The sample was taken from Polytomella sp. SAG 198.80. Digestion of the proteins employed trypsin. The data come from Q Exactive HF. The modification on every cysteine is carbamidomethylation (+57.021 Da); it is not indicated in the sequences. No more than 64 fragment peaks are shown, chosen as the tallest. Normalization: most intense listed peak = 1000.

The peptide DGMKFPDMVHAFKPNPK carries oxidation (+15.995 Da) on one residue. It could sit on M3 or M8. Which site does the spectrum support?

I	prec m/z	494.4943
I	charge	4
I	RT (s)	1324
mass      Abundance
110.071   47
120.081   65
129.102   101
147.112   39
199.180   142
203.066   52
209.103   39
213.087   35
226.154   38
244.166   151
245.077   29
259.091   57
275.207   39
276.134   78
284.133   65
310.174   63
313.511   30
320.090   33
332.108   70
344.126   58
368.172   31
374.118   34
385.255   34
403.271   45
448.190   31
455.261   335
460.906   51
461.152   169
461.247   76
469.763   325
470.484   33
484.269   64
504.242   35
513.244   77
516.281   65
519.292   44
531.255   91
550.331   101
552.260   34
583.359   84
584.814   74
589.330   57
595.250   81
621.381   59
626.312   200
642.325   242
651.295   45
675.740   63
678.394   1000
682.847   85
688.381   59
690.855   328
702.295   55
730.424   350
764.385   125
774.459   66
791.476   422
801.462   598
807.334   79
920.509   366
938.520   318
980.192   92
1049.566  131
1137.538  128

DGM(ox)KFPDMVHAFKPNPK, with M3 as the site. Ion evidence (y11++ at 642.325, y12++ at 690.855 and y13++ at 764.385) fits M3, not M8.

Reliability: 99%
Marked peaks: Imm-H = 110.071, Imm-F = 120.081, y1-H2O = 129.102, y1 = 147.112, int. HA = 209.103, int. PD = 213.087, y2-H2O = 226.154, y2 = 244.166, y8+++ = 313.511, b3 = 320.090, int. PDM = 344.126, int. MVH = 368.172, b4 = 448.190, y4 = 455.261, y12+++ = 460.906, y8-NH3++ = 461.247, y8++ = 469.763, int. HAFK = 484.269, y9++ = 519.292, b5-CH4SO = 531.255, y5 = 583.359, y10++ = 584.814, b5 = 595.250, y11++ = 642.325, int. PDMVHA = 651.295, y12++ = 690.855, y6 = 730.424, y13++ = 764.385, y7 = 801.462, b7 = 807.334, y8 = 938.520